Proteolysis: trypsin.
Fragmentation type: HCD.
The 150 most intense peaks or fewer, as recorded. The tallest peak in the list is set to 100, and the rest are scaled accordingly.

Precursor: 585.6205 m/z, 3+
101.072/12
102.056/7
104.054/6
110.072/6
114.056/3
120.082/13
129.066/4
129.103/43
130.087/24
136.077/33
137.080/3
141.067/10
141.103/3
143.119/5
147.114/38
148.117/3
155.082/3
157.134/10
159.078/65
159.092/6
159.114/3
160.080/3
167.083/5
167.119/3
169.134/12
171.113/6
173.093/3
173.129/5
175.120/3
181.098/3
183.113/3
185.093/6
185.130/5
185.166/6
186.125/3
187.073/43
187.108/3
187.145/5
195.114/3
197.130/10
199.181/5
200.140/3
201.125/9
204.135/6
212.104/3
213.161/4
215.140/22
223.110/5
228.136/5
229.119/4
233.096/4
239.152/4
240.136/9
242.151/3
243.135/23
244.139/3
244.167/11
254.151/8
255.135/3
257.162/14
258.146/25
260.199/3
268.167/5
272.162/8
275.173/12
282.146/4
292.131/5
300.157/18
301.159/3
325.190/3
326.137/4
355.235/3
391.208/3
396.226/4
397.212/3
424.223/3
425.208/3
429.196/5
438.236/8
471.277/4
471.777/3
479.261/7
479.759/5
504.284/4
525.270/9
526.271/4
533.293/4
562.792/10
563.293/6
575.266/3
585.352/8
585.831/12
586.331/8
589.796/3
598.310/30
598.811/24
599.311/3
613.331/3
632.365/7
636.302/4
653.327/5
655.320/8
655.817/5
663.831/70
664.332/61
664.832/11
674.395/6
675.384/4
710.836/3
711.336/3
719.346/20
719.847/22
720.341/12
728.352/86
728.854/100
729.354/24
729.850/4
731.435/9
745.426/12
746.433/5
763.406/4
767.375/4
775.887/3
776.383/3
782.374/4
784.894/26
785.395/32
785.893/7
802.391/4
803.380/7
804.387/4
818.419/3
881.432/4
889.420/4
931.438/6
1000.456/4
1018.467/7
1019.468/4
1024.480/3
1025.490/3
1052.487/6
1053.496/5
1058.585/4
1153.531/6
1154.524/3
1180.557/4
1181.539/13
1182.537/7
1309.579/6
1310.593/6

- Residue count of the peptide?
  15 residues.

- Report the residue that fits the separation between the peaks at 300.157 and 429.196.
  The interval measures 129.039 and matches glutamate (E), residue mass 129.043.

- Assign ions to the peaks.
  101.072 immonium Q | 102.056 immonium E | 104.054 immonium M | 129.103 y1-H2O | 130.087 y1-NH3 | 136.077 immonium Y | 137.080 immonium Y iso1 | 147.114 y1 | 148.117 y1 iso1 | 157.134 AI-CO internal | 159.078 a2 | 160.080 a2 iso1 | 185.130 AI internal | 187.073 b2 | 201.125 VE-CO internal | 215.140 IE-CO internal | 229.119 VE internal | 243.135 IE internal | 244.139 IE internal iso1 | 257.162 y2-H2O | 258.146 y2-NH3 | 272.162 a3 | 275.173 y2 | 282.146 b3-H2O | 292.131 YQ internal | 300.157 b3 | 301.159 b3 iso1 | 429.196 b4 | 438.236 y3 | 525.270 y4 | 526.271 y4 iso1 | 562.792 y9(2+) | 563.293 y9(2+) iso1 | 589.796 y10-NH3(2+) | 598.310 y10(2+) | 598.811 y10(2+) iso1 | 599.311 y10(2+) iso2 | 636.302 y5-NH3 | 653.327 y5 | 655.320 y11-NH3(2+) | 655.817 y11-NH3(2+) iso1 | 663.831 y11(2+) | 664.332 y11(2+) iso1 | 664.832 y11(2+) iso2 | 719.346 y12-H2O(2+) | 719.847 y12-H2O(2+) iso1 | 728.352 y12(2+) | 728.854 y12(2+) iso1 | 729.354 y12(2+) iso2 | 729.850 y12(2+) iso3 | 775.887 y13-H2O(2+) | 776.383 y13-H2O(2+) iso1 | 782.374 y6 | 784.894 y13(2+) | 785.395 y13(2+) iso1 | 785.893 y13(2+) iso2

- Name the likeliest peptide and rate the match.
    DAIEMASRVEQSYQK (0.99)

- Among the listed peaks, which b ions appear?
  b2, b3 and b4.